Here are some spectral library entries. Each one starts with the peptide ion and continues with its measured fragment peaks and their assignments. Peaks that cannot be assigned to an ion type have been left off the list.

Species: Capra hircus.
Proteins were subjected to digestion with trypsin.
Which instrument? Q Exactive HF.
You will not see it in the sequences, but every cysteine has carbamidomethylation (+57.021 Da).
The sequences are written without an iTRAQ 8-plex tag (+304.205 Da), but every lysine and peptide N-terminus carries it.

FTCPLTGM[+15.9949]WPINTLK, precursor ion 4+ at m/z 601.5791
133.043; 650 (immonium C(cam)) | 159.091; 531 (immonium W) | 305.210; 292 (tag ion) | 312.190; 102 (int PLT) | 325.187; 122 (int PIN) | 424.281; 151 (a1) | 451.316; 999 (y1) | 452.274; 578 (b1)
535.316; 454 (b2-H2O) | 553.326; 390 (b2) | 564.398; 267 (y2) | 647.433; 70 (y3-H2O) | 665.444; 130 (y3) | 685.358; 137 (a3) | 695.345; 131 (b3-H2O) | 702.326; 71 (int PLTGM[+15.9949]W)
713.358; 582 (b3) | 761.475; 88 (y4-H2O) | 762.459; 105 (y4-NH3) | 779.489; 218 (y4) | 989.621; 102 (y6) | 1228.611; 73 (b8)
Confidence: 0.99

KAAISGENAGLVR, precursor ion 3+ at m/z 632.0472
102.055; 133 (immonium E) | 158.093; 156 (y1-NH3) | 175.119; 999 (y1) | 257.161; 164 (y2-NH3) | 369.257; 934 (b1^2) | 404.775; 810 (b2^2) | 440.292; 882 (b3^2) | 444.294; 143 (y4)
496.843; 226 (b4^2) | 515.334; 175 (y5) | 612.348; 138 (y6-NH3) | 629.372; 321 (y6) | 690.415; 244 (b8^2) | 754.436; 202 (b10^2) | 815.432; 315 (y8) | 902.468; 975 (y9)
1015.551; 538 (y10) | 1086.594; 454 (y11) | 1157.628; 715 (y12)
Confidence: 0.99